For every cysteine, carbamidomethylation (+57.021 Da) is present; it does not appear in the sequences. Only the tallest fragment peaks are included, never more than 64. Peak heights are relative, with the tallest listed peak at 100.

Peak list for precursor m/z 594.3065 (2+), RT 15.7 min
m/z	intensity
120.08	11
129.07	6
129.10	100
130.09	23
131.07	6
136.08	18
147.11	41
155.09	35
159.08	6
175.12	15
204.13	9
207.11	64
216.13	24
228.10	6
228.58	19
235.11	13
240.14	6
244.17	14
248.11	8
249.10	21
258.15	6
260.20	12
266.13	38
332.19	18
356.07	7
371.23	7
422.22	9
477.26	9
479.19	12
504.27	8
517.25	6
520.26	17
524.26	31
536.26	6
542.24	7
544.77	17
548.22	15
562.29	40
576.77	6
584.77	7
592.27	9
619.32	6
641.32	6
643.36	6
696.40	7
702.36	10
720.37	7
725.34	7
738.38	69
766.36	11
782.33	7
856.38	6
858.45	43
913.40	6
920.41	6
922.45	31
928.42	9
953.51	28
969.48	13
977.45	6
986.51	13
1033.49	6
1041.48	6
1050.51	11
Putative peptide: SFSKPHDELK (99%)
Modifications: none; Chemical formula: C53H82N14O17; Error: +0.2 ppm; Explained intensity: 41%; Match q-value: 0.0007; Taxon: Homo sapiens; Observed mass: 1186.598 Da; Specificity: one end was not made by the enzyme
Marked peaks: 120.08 is imm(F) | 129.10 is y1-H2O | 130.09 is y1-NH3 | 147.11 is y1 | 207.11 is a2 | 235.11 is b2 | 260.20 is y2 | 371.23 is y3-H2O | 477.26 is y8++ | 479.19 is int PHDE | 504.27 is y4 | 592.27 is int PHDEL | 641.32 is y5 | 720.37 is y6-H2O | 738.38 is y6 | 928.42 is b8 | 953.51 is y8

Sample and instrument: Source species: Homo sapiens. The sample: material: stress granule immunoprecipitate; genotype: FUS P525L; treatment: anti-GFP pull-down (GFP-G3BP1); stress: sodium arsenite 0.5 mM. For digestion, trypsin was used. Setup: Orbitrap Exploris 480, HCD.